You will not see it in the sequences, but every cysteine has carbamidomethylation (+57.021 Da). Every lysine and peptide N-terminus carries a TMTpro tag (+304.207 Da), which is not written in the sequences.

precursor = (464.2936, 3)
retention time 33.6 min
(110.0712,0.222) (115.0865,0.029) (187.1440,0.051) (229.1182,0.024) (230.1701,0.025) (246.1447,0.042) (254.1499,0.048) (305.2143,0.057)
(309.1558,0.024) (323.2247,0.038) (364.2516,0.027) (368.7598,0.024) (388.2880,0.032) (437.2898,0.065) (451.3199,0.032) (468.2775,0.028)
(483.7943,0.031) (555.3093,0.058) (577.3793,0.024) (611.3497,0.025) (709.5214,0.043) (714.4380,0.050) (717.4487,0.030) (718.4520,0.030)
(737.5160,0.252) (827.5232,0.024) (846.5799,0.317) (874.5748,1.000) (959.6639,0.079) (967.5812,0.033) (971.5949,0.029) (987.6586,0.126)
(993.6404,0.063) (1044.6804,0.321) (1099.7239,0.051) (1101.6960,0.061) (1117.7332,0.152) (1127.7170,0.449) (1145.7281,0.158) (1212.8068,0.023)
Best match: KHLGTLN
P(correct): 0.95
Mods: only the fixed ones
Precursor mass error: +0.0 ppm
Intensity explained: 77%
Cleavages seen: 5 of 6
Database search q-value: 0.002
Species: Rattus norvegicus
Residues whose order the peaks leave open: L6-N7
Interpreted peaks: 874.5748 [b2+]; 1127.7170 [b5-H2O+]; 1044.6804 [b4+]; 846.5799 [a2+]; 737.5160 [b1+]; 110.0712 [immonium H]; 1145.7281 [b5+]; 1117.7332 [a5+]; 987.6586 [b3+]; 959.6639 [a3+]; 305.2143 [whole tag]; 709.5214 [a1+]; 246.1447 [y2+]; 229.1182 [y2-NH3+]

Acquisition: organism=Rattus norvegicus. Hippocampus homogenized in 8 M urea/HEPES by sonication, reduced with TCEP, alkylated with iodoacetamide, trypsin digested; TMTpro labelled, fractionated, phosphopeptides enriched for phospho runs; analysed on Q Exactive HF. Recorded for this sample: material: hippocampus; time: aged (70 weeks old at start); tmt mix: ethanol gavage and water gavage rats; fraction: 14. Digest: trypsin. MS used: Q Exactive HF.